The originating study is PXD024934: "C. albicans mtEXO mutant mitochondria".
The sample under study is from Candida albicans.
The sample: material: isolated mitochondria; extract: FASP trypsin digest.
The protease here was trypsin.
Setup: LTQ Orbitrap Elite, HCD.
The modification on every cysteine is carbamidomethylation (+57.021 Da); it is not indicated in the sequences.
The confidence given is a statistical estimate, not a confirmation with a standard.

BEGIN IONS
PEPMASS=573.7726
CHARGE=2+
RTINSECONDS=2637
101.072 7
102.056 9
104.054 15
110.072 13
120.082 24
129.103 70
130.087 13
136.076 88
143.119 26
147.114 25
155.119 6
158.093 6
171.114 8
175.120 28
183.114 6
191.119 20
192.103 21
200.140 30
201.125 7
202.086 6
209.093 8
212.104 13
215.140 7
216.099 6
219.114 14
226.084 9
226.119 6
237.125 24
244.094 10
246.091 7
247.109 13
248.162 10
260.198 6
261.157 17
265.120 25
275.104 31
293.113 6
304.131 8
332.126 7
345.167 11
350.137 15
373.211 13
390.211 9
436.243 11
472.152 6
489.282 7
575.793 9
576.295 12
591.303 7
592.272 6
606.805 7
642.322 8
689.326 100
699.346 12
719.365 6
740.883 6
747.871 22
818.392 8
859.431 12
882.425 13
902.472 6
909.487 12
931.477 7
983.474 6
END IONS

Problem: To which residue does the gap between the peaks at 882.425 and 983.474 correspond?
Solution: Delta = 101.049; match: threonine (T) (residue mass 101.048).

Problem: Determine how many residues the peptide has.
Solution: 9 residues long.

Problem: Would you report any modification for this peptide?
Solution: No, there is none to report.

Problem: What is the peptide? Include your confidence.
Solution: YTYQDDITK
P(correct): 99%
Could also be: none

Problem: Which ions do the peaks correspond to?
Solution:
m/z 101.072: Imm-Q
m/z 129.103: y1-H2O
m/z 130.087: y1-NH3
m/z 136.076: Imm-Y
m/z 147.114: y1
m/z 237.125: a2
m/z 247.109: b2-H2O
m/z 248.162: y2
m/z 265.120: b2
m/z 591.303: y5
m/z 719.365: y6
m/z 882.425: y7
m/z 983.474: y8

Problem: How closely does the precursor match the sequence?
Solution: Compared with the calculated m/z (573.7693), the error amounts to +5.7 ppm.

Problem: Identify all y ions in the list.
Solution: y1, y2, y5, y6, y7 and y8.

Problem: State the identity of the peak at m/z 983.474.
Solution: mz=983.474; ion=y8; description=the last 8 residues (TYQDDITK), charge 1+